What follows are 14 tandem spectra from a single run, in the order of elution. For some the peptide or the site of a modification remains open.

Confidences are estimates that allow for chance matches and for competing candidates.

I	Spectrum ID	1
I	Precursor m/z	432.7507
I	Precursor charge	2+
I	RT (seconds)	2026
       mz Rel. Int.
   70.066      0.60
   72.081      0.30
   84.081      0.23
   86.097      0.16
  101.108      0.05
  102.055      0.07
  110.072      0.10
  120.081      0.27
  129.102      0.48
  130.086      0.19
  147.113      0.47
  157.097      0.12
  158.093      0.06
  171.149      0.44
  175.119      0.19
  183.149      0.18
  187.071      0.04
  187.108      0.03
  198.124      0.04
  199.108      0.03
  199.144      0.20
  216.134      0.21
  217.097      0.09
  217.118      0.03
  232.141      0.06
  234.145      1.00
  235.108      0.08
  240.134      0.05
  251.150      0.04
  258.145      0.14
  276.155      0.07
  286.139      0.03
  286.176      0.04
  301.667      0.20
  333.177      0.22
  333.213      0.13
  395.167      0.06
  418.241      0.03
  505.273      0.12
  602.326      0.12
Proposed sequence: no peptide assigned

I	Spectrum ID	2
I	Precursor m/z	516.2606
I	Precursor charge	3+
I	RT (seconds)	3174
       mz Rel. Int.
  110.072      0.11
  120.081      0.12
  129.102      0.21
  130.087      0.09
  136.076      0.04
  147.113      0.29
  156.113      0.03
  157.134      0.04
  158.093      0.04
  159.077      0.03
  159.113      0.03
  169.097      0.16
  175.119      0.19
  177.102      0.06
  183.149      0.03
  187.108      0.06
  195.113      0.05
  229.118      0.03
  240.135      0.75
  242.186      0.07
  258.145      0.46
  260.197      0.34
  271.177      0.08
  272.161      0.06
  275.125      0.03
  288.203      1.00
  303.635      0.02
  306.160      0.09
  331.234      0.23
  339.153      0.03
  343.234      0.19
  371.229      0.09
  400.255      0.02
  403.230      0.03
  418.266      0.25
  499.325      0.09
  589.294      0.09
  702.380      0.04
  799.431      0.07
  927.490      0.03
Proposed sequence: AGTN(-nh3)GVHGAPLGEVER [outside chance]
Marked peaks: Imm-H (110.072), y1-NH3 (158.093), y1 (175.119), b8²⁺ (339.153), y3 (403.230), y5 (589.294), y6 (702.380), y7 (799.431), y9 (927.490)

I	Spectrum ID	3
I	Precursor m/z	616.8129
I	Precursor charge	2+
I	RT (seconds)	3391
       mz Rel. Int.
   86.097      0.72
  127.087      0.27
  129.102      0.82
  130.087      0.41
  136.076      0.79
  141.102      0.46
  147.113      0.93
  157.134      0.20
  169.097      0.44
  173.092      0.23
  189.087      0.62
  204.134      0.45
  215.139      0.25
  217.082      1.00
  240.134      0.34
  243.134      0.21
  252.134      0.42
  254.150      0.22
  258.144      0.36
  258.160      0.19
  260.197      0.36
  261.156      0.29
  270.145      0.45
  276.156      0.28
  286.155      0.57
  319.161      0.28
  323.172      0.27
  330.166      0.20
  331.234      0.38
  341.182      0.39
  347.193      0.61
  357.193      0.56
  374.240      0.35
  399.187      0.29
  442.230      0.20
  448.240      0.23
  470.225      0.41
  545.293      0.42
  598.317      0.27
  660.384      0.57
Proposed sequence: SELANGVEIDGK via the M+1 peak [favoured]
Marked peaks: Imm-L/I (86.097), y1-H2O (129.102), y1-NH3 (130.087), y1 (147.113), a2 (189.087), y2 (204.134), b2 (217.082), y3 (319.161), b3 (330.166)

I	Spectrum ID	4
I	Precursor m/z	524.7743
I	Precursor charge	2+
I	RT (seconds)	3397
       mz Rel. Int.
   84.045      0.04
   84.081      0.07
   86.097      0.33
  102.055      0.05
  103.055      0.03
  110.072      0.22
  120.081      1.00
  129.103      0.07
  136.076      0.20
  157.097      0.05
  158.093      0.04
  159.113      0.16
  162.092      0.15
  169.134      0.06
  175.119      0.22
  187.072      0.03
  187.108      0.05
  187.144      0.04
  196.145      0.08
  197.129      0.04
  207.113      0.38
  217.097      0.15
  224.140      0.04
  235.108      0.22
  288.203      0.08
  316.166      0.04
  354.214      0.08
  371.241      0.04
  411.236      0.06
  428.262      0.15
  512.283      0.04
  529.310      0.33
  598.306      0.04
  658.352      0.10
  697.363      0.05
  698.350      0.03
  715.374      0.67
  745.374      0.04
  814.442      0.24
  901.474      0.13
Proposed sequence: FSVGETGPVR [secure]
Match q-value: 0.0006; Taxon: Staphylococcus aureus; Cleavage: one end was not made by the enzyme
Marked peaks: Imm-E-H2O (84.045), Imm-E (102.055), Imm-F (120.081), internal VG-CO (129.103), internal VG (157.097), y1-NH3 (158.093), internal SV-CO (159.113), internal PV-CO (169.134), y1 (175.119), internal GE (187.072), internal SV (187.108), internal PV (197.129), a2 (207.113), b2-H2O (217.097), b2 (235.108), b3-H2O (316.166), y3-NH3 (354.214), y3 (371.241), y4-NH3 (411.236), y4 (428.262), y5-NH3 (512.283), y5 (529.310), y6 (658.352), y7-H2O (697.363), y7-NH3 (698.350), y7 (715.374), y8 (814.442), y9 (901.474)

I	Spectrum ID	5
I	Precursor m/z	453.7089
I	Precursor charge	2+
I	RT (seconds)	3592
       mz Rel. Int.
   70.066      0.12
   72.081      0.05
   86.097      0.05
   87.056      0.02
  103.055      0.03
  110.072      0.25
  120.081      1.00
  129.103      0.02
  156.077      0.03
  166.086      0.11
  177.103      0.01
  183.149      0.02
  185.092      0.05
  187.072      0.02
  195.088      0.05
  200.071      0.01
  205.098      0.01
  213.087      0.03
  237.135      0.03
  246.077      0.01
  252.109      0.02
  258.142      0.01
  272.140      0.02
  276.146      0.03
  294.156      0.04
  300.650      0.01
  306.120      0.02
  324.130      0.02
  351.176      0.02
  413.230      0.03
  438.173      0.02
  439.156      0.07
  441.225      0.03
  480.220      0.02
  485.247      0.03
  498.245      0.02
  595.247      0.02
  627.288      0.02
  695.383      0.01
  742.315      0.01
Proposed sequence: FGVHGENF [favoured]
Marked peaks: Imm-V (72.081), Imm-N (87.056), Imm-H (110.072), Imm-F (120.081), y1 (166.086), a2 (177.103), internal GE (187.072), internal HG (195.088), b2 (205.098), internal VH (237.135), internal GVH (294.156), internal HGE-H2O (306.120), internal HGE (324.130), internal GVHG (351.176), a4 (413.230), internal HGEN (438.173), b4 (441.225), b5 (498.245), b6 (627.288), y7-NH3 (742.315)

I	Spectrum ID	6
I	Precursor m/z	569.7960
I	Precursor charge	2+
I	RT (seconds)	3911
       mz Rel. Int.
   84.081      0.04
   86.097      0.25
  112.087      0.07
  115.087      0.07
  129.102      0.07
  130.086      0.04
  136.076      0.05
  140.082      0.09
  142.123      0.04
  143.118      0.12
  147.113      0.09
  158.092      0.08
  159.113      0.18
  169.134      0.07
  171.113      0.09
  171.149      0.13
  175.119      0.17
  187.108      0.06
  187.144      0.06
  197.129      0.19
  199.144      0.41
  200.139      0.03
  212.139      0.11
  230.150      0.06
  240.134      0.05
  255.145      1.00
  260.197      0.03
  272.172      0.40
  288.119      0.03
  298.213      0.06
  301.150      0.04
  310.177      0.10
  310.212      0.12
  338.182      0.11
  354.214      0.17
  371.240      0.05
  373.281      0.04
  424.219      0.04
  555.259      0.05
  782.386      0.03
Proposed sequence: VASVNIMNYK [probable]
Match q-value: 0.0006; Taxon: Staphylococcus aureus
Marked peaks: Imm-K-NH3 (84.081), Imm-L/I (86.097), y1-H2O (129.102), y1-NH3 (130.086), Imm-Y (136.076), a2 (143.118), y1 (147.113), b2 (171.113), a3 (230.150), b3-H2O (240.134), internal SVN (301.150), y2 (310.177), y3 (424.219), y4 (555.259), y6 (782.386)

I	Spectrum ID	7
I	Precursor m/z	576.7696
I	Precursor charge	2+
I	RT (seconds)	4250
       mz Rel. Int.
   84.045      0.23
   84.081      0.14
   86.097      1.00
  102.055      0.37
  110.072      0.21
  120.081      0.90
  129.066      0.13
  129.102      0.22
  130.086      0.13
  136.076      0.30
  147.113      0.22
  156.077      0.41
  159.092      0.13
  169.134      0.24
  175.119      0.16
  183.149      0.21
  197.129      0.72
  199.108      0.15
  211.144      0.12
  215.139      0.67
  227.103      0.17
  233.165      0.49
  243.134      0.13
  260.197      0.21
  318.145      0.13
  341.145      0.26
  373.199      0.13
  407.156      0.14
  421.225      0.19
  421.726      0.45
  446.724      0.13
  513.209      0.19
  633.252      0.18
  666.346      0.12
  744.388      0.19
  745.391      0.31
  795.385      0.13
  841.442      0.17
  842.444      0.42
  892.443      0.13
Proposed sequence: unidentified

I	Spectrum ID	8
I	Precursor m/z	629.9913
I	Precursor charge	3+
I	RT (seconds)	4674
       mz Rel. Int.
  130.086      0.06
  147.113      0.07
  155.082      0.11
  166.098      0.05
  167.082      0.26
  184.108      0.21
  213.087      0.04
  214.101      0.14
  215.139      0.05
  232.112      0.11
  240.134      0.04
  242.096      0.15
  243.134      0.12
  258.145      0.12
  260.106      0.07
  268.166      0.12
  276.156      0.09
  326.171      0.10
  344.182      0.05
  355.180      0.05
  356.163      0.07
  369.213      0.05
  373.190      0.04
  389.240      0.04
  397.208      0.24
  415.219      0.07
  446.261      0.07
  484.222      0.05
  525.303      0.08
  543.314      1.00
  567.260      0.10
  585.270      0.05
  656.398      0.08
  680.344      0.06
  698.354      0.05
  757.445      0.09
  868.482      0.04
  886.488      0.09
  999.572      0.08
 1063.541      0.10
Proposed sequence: AGLIGFEHPVTGEYIER [uncertain]; alternatively PGLMADKWQNNPFGKGK [outside chance]
Another sequence also explains some of the peaks.
Marked peaks (best match): y5²⁺ (355.180), y9 (1063.541)

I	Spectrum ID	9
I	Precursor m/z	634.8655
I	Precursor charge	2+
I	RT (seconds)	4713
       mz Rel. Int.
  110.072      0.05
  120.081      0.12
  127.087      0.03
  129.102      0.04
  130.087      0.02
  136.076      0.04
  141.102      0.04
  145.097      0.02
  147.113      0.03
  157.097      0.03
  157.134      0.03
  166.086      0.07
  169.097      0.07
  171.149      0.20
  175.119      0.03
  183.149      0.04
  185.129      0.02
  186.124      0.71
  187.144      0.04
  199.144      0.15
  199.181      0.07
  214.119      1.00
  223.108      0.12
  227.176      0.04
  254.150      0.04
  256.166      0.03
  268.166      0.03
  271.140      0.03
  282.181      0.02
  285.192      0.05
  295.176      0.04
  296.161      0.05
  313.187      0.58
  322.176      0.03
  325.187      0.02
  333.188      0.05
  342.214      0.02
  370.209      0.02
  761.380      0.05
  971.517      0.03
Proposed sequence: LIAPIAIEDGTR [uncertain]
Marked peaks: y1 (175.119), a2 (199.181), b2 (227.176), y3 (333.188), y7 (761.380), y9 (971.517)

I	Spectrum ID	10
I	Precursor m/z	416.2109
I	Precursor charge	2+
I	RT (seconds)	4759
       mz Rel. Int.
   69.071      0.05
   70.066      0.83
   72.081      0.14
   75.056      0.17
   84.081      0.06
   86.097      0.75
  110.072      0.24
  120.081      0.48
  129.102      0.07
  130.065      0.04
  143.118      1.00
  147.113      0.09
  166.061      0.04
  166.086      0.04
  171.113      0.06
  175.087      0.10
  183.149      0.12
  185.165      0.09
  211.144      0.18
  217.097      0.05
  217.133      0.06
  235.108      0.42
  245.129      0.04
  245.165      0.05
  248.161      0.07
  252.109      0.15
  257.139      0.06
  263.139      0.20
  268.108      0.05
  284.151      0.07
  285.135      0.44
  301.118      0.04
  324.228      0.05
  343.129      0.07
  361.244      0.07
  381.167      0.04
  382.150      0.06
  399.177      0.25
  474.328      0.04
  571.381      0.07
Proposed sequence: unknown

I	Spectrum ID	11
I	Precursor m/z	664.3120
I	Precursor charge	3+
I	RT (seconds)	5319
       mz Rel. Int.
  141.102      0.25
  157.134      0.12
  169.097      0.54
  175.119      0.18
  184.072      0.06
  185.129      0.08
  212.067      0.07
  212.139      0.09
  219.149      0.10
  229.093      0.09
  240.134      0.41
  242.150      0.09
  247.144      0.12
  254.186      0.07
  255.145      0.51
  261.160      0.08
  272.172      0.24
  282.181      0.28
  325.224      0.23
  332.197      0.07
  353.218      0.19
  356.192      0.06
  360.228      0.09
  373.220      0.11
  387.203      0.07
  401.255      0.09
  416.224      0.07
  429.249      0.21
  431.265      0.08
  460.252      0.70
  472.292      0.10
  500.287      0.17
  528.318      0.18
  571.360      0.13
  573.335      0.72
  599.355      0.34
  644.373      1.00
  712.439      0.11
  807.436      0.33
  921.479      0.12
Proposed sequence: YKDSM(ox)SGYGESQNKPRK [outside chance]; alternatively SQQEYPQFLYENVMSK [outside chance]
Another sequence also explains some of the peaks.
Marked peaks (best match): y7²⁺ (429.249)

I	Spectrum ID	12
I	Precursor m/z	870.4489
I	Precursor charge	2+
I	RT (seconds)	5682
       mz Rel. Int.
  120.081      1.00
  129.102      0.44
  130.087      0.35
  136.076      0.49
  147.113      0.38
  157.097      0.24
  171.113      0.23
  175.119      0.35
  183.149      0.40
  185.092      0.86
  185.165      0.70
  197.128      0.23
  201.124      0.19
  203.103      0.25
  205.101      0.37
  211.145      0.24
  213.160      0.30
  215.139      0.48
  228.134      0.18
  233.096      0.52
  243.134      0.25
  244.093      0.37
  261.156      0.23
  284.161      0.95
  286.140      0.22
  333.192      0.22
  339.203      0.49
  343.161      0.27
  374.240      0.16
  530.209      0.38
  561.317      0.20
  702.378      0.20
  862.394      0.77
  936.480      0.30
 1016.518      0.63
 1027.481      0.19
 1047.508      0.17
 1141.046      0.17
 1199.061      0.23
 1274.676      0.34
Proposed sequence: TTVYPLQSFAEQIGGK via the M+1 peak [probable]
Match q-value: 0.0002
Marked peaks: Imm-F (120.081), y1-H2O (129.102), y1-NH3 (130.087), Imm-Y (136.076), y1 (147.113), b2-H2O (185.092), b2 (203.103), internal IGG (228.134), y3 (261.156), b3-H2O (284.161), internal PLQ (339.203), y4 (374.240), y7 (702.378), y9 (936.480), y10-NH3 (1047.508), y12 (1274.676)

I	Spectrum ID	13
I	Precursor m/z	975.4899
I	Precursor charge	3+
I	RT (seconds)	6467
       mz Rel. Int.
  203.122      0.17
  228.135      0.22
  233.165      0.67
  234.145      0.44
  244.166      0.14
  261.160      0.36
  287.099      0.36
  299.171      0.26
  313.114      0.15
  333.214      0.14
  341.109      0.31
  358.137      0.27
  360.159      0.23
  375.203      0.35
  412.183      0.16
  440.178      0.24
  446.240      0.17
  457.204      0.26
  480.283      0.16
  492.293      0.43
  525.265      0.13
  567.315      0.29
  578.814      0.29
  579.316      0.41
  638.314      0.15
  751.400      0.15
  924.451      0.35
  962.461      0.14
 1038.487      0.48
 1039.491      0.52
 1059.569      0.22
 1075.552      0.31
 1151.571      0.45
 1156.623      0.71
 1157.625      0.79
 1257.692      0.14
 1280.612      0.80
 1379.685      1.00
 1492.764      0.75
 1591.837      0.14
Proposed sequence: VMEYKPDVLLMDLSMPPGESGLIATSK via the M+3 peak [uncertain]
Marked peaks: a2 (203.122), y2 (234.145), b3 (360.159), y12²⁺ (578.814), y12²⁺ isotope (579.316), b8 (962.461), y11 (1059.569), b9 (1075.552), y12 (1156.623), y12 isotope (1157.625), b26-NH3²⁺ (1379.685)

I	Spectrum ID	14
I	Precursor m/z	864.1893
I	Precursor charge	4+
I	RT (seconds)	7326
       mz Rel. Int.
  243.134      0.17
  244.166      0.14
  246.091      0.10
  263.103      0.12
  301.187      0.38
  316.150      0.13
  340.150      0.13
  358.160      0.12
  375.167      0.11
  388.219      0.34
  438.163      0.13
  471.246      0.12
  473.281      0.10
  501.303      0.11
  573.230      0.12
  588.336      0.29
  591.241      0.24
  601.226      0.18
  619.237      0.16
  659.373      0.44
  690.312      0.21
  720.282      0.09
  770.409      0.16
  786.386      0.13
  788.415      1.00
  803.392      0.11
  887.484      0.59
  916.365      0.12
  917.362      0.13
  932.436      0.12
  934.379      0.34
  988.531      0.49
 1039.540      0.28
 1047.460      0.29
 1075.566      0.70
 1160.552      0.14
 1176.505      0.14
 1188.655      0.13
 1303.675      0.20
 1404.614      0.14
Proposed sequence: LEAAVTQAEQQGEVALNDARC(cam)KLAGLEEALQK [outside chance]
Marked peaks: b2 (243.134), y9-NH3²⁺ (471.246), y5 (588.336), y8 (887.484), b25-H2O²⁺ (1303.675)

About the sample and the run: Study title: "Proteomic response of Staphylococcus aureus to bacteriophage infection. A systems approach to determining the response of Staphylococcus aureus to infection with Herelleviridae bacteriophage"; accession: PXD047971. Organism: Staphylococcus aureus. Sample details: strain: SA191REV (sequence type 239); material: cells; medium: LB. Enzyme: trypsin. Data were collected on Q Exactive HF.